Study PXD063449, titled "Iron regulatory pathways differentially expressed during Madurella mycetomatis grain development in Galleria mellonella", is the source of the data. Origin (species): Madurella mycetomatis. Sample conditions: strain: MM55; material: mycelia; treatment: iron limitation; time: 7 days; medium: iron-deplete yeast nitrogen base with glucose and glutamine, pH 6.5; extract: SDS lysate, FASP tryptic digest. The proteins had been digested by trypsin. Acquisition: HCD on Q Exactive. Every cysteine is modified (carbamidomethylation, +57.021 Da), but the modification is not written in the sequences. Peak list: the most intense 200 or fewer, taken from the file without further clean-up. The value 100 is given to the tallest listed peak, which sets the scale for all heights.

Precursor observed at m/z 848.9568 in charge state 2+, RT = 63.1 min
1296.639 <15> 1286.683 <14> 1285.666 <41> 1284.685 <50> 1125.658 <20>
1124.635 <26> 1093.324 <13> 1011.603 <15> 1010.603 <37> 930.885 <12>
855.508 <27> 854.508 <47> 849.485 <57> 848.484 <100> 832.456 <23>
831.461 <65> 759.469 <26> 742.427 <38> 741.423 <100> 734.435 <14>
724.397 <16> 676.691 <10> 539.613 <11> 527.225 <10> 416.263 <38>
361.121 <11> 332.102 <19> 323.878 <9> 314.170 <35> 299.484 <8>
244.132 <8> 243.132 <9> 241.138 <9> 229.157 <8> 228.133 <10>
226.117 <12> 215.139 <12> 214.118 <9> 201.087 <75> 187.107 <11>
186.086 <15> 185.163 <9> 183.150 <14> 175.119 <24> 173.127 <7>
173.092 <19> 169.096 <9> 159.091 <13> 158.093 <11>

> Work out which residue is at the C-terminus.
Arginine (R)

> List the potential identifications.
AELVCNGVLPIDQLR [secure]

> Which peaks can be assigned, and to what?
y1 (175.12); y3 (416.26); y6 (741.42); y7 (854.51); y9 (1010.60); y10 (1124.64); y11 (1284.69); b2 (201.09); b3 (314.17); y1-NH3 (158.09); y6-NH3 (724.40); a2 (173.09); EL-CO internal (215.14); EL internal (243.13); CNG internal (332.10); y6 iso1 (742.43); y7 iso1 (855.51); y9 iso1 (1011.60)

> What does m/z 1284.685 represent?
m/z 1284.685, ion y11, the last 11 residues (CNGVLPIDQLR), charge 1+.

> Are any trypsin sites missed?
None present.